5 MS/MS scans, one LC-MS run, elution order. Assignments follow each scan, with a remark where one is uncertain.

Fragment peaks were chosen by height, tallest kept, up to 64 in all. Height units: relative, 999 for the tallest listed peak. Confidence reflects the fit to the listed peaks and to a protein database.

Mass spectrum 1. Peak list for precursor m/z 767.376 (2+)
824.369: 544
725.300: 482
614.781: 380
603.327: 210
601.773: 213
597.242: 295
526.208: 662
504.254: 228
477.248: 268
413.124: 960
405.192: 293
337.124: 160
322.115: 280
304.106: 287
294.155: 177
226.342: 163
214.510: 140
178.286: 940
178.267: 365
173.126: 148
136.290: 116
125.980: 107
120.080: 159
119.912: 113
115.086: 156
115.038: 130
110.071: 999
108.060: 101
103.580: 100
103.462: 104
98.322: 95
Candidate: DC(cam)HLAQVPSHTVVA
Estimated confidence: 70%
Ions assigned:
110.07  immonium H
413.12  b3
526.21  b4
597.24  b5
614.78  b11-H2O(2+)
725.30  b6
824.37  b7

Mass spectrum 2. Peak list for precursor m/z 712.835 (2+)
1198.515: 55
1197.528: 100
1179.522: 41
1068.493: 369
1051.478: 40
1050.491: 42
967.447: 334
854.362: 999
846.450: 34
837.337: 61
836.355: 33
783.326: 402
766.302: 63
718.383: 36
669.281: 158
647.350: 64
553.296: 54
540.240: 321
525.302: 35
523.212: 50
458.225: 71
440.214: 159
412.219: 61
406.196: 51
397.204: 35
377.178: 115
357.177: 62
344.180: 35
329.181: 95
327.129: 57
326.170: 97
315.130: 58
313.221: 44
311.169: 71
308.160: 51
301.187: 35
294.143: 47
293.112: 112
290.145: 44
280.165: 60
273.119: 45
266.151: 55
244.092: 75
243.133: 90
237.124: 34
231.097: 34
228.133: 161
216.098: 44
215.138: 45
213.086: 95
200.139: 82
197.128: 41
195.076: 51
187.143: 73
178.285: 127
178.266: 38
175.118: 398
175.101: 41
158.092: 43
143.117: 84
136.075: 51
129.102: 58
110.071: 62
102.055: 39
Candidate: GGIETIANEYSDR
Estimated confidence: 99%
Chemical formula: C59H93N17O24; Share of listed intensity explained: 80%; Backbone bonds with an ion: 10 of 12
Ions assigned:
102.06  immonium E
136.08  immonium Y
158.09  y1-NH3
175.12  y1
187.14  internal TI-CO
197.13  internal TI-H2O
200.14  a3
213.09  internal ET-H2O
215.14  internal TI
216.10  internal NE-CO
228.13  b3
231.10  internal ET
243.13  internal IE
244.09  internal NE
273.12  y2-NH3
290.15  y2
293.11  internal EY
315.13  internal ANE
326.17  internal IET-H2O
329.18  a4
344.18  internal IET
357.18  b4
377.18  y3
440.21  b5-H2O
458.23  b5
523.21  y4-NH3
540.24  y4
553.30  b6-H2O
669.28  y5
766.30  y6-NH3
783.33  y6
836.36  y7-H2O
837.34  y7-NH3
854.36  y7
967.45  y8
1050.49  y9-H2O
1051.48  y9-NH3
1068.49  y9
1179.52  y10-H2O
1197.53  y10

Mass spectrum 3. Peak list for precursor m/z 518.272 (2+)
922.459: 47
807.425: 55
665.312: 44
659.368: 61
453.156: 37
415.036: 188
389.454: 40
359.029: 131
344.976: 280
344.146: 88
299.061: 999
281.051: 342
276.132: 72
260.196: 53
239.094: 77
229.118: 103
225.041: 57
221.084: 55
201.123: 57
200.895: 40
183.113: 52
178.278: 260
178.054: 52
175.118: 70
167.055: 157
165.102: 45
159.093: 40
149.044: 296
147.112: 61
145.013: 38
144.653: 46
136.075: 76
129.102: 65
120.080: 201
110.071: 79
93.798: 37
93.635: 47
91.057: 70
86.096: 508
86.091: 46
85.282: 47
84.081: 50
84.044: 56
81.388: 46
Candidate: LDDMISTLK
Estimated confidence: 70%
Ions assigned:
84.08  immonium K-NH3
86.10  immonium L/I
129.10  y1-H2O
147.11  y1
201.12  a2
229.12  b2
260.20  y2
344.15  b3
807.43  y7
922.46  y8

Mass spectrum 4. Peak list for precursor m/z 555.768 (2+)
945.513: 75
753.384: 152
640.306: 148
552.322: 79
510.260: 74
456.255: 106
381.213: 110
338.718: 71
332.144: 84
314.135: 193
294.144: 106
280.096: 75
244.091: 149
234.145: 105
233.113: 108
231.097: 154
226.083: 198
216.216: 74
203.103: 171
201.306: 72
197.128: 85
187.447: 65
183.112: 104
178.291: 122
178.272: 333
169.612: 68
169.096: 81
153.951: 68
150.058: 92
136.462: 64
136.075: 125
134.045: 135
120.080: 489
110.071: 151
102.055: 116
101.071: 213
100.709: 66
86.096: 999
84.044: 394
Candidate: TETITGFQVD
Estimated confidence: 60%
Ions assigned:
84.04  immonium E-H2O
86.10  immonium L/I
101.07  immonium Q
102.06  immonium E
120.08  immonium F
134.05  y1
203.10  a2
231.10  b2
233.11  y2
314.14  b3-H2O
332.14  b3

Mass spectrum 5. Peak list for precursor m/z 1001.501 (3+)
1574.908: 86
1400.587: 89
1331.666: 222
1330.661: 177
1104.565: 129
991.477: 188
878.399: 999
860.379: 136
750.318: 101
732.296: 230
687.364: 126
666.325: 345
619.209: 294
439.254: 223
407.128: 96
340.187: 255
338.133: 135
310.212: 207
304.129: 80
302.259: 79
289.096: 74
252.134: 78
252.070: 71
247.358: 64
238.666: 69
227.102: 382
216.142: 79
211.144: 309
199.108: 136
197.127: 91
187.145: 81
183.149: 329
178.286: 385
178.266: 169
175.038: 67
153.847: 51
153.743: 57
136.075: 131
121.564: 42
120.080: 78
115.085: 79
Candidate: YASIC(cam)QQNGIVPIVEPEILPDGDHD(-h2o)LK
Estimated confidence: 15%
Other candidates: YASIC(cam)QQNGIVPIVEPEILPDGD(-h2o)HDLK, 15%
Same sequence; the site is what is uncertain.
Ions assigned (top candidate):
136.08  immonium Y
304.13  b3-H2O
310.21  internal IVP
340.19  y3-NH3
407.13  internal GDHD(-h2o)
439.25  internal PIVE
619.21  internal PDGDHD(-h2o)
666.33  y6
860.38  y8-H2O
878.40  y8
991.48  y9
1104.57  y10
1330.66  y12
1331.67  b12

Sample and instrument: The sample is from Homo sapiens. Proteolysis: trypsin. Tandem mass spectra were obtained on Thermo Orbitrap Fusion Lumos Tribrid by means of HCD fragmentation.